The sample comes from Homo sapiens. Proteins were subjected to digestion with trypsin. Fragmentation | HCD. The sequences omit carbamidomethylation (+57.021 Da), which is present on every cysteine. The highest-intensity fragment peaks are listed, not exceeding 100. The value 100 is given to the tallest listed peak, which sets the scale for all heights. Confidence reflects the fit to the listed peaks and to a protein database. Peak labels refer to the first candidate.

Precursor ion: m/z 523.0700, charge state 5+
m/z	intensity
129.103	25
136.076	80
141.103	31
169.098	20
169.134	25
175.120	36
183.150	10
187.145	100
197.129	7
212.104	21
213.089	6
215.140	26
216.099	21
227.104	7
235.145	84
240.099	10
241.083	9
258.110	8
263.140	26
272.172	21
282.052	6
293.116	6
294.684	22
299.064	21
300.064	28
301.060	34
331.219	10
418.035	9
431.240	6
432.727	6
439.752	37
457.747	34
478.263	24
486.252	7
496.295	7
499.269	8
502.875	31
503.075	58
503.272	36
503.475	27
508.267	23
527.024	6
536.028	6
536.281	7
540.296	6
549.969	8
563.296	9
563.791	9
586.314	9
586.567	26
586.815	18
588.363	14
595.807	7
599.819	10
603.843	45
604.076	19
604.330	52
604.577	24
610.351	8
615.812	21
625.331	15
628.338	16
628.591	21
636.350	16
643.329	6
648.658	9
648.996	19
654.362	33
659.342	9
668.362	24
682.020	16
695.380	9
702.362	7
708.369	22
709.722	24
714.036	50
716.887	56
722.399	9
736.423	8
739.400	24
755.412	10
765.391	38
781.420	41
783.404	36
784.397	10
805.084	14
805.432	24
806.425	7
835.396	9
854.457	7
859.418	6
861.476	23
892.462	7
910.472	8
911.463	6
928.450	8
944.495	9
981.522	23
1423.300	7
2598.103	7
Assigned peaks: y1 +R 175.120; y2 +R 331.219; y4 +KE 588.363; y4^2 294.684; y7^2 +PND 457.747; y8^2 +T 508.267; y10^2 +SQ 615.812; y11^2 +S 659.342; y18^3 648.658; y20^3 +PV 714.036; b2 +TL 215.140; b6 668.362; b7 +A 739.400; b10^2 +RPS 540.296; b12^2 +GA 604.330; y8-H2O^2 499.269; y9-H2O^2 563.296; y9-NH3^2 563.791; y17-NH3^2 928.450; b2-H2O 197.129; b12-NH3^2 595.807; a2 187.145; internal SGA 216.099; y18^3 iso1 648.996
Putative IDs: {"TLQEPVARPSGASSSQTPNDKERR": 0.99}
Calculated mass: 2610.3110 Da; Explained intensity: 27%; Bonds covered: 13 of 23; Source protein: tRNA-uridine aminocarboxypropyltransferase 2 (DTWD2, Q8NBA8); Residues: 9-32; Observed mass: 2610.314 Da; Order not fixed by the main ion series: T1-L2, Q3-E4, P5-V6, R8-S10, G11-A12, S15-Q16, P18-D20, K21-E22